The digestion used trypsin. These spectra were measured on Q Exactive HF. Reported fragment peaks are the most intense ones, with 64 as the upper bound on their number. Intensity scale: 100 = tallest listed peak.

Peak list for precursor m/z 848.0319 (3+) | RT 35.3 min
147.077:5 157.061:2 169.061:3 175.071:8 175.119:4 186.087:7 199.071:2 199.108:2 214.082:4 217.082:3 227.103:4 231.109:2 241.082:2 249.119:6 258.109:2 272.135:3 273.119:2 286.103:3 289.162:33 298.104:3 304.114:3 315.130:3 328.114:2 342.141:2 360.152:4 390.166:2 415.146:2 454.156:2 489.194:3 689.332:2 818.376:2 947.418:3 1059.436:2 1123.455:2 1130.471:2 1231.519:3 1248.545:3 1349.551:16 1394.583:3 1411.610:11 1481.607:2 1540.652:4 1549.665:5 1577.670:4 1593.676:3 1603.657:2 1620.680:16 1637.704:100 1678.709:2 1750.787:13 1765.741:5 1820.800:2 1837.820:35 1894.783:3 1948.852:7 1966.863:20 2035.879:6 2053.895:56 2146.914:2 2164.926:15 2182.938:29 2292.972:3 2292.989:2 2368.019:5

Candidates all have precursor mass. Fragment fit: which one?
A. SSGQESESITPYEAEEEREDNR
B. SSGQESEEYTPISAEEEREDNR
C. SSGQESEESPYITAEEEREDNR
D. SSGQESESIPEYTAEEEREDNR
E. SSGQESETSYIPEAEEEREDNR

The answer is D, SSGQESESIPEYTAEEEREDNR.

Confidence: very strong
Peaks accounted for:
175.12 y1
289.16 y2
689.33 y5
818.38 y6
947.42 y7
1248.55 y10
1411.61 y11
1540.65 y12
1637.70 y13
1750.79 y14
1837.82 y15
1966.86 y16
2053.90 y17
2182.94 y18
2368.02 y20
175.07 b2
360.15 b4
489.19 b5
272.14 y2-NH3
1059.44 y8-NH3
1130.47 y9-NH3
1231.52 y10-NH3
1394.58 y11-NH3
1620.68 y13-NH3
1820.80 y15-NH3
1948.85 y16-H2O
2035.88 y17-H2O
2164.93 y18-H2O
2292.99 y19-H2O
157.06 b2-H2O
214.08 b3-H2O
342.14 b4-H2O
1577.67 b15-H2O
147.08 a2
186.09 int(GQ)
199.07 int(ES-H2O)
199.11 int(PE-CO)
217.08 int(ES)
227.10 int(PE)
258.11 int(QE)
273.12 int(SGQ)
286.10 int(SES-H2O)
304.11 int(SES)
315.13 int(GQE)
390.17 int(PEY)